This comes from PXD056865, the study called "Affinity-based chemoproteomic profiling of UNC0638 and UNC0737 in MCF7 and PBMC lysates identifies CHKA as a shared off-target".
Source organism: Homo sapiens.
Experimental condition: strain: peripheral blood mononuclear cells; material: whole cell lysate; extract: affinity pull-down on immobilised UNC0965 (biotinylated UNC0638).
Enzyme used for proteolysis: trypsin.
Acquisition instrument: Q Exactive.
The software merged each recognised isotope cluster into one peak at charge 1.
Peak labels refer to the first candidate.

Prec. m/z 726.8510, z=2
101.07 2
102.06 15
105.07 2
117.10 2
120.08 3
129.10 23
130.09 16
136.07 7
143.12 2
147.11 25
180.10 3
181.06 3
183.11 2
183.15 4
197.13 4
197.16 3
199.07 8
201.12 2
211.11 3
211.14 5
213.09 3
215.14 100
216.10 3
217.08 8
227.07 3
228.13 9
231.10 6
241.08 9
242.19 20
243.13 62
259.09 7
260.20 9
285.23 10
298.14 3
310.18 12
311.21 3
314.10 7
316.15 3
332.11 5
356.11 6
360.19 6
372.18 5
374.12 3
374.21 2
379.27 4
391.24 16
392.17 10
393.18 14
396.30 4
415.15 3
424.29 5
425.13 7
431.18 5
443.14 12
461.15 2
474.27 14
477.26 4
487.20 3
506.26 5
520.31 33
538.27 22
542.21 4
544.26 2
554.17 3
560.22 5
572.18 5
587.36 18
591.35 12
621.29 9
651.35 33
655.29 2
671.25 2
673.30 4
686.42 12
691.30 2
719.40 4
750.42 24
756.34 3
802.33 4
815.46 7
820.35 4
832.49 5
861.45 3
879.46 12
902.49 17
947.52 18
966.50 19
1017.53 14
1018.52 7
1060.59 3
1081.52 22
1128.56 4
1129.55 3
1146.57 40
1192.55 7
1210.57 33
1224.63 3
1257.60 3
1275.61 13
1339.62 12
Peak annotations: y1 147.11, y2 260.20, y3 391.24, y4 538.27, y5 651.35, y6 750.42, y7 879.46, y8 966.50, y9 1081.52, y10 1210.57, y11 1339.62, b2 243.13, b3 372.18, b4 487.20, y1-18 129.10, y1-17 130.09, y2-18 242.19, y3-17 374.21, y4-64 474.27, y5-64 587.36, y6-64 686.42, y7-64 815.46, y7-18 861.45, y8-64 902.49, y9-64 1017.53, y10-64 1146.57, y10-18 1192.55, y11-64 1275.61, a2 215.14, SE-18 internal 199.07, SE internal 217.08, EE-28 internal 231.10, EE-18 internal 241.08, EE internal 259.09, SEV-18 internal 298.14, EDS-18 internal 314.10, SEV internal 316.15, EDS internal 332.11, EED-18 internal 356.11, VLM[+15.9949] internal 360.19, EED internal 374.12, LM[+15.9949]M internal 392.17, DSEV internal 431.18, EEDS internal 461.15, imm(E) 102.06
Top hit: IEEDSEVLM[+15.9949]MIK (high)
Molecular formula: C61H105N13O23S2; Intensity explained: 71%; Bonds covered: 11 of 11; Species: Homo sapiens; Residues the ladder does not order: none